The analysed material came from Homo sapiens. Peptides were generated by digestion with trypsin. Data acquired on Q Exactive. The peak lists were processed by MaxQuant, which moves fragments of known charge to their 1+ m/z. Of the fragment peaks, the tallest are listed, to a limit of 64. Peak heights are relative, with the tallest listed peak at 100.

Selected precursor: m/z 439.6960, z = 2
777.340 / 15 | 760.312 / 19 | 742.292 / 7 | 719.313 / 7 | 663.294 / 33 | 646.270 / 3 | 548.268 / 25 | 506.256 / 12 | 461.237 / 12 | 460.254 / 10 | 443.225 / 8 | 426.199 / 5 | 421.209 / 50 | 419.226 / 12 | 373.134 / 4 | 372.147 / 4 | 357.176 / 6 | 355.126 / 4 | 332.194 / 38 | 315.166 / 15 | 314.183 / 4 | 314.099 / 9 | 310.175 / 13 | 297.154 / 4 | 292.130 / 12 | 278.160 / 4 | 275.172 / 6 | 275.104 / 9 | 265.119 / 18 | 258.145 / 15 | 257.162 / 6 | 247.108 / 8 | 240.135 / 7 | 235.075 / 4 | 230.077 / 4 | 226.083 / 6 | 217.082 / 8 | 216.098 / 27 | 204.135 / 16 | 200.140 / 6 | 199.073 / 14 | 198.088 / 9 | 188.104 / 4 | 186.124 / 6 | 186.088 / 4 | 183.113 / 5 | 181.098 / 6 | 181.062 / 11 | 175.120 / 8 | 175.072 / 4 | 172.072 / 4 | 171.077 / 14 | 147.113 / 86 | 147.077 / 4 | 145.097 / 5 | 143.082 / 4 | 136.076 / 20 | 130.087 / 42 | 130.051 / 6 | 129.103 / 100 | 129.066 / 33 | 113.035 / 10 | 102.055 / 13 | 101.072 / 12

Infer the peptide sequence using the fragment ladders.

The 2+ precursor ion, m/z 439.6960, has neutral mass 877.377 Da.

The y series goes from the C-terminus, and its starting value is water plus a proton (19.018):
y1 147.113: +128.095 = K
y2 275.172: +128.059 = Q
y3 332.194: +57.022 = G
y4 461.237: +129.043 = E
y5 548.268: +87.031 = S
y6 663.294: +115.026 = D
y7 777.340: +114.046 = N
Gap from the last y ion to MH+: 101.04 = T

TNDSEGQK matches; calculated mass 877.378 Da.

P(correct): 99%
Interpreted peaks: 101.072 Imm-Q, 102.055 Imm-E, 129.103 y1-H2O+, 130.087 y1-NH3+, 147.113 y1+, 186.088 internal-GQ, 188.104 a2+, 198.088 b2-H2O+, 199.073 b2-NH3+, 216.098 b2+, 217.082 internal-SE, 230.077 internal-ND, 257.162 y2-H2O+, 258.145 y2-NH3+, 275.172 y2+, 314.099 b3-NH3+, 314.183 y3-H2O+, 315.166 y3-NH3+, 332.194 y3+, 443.225 y4-H2O+, 461.237 y4+, 548.268 y5+, 646.270 y6-NH3+, 663.294 y6+, 760.312 y7-NH3+, 777.340 y7+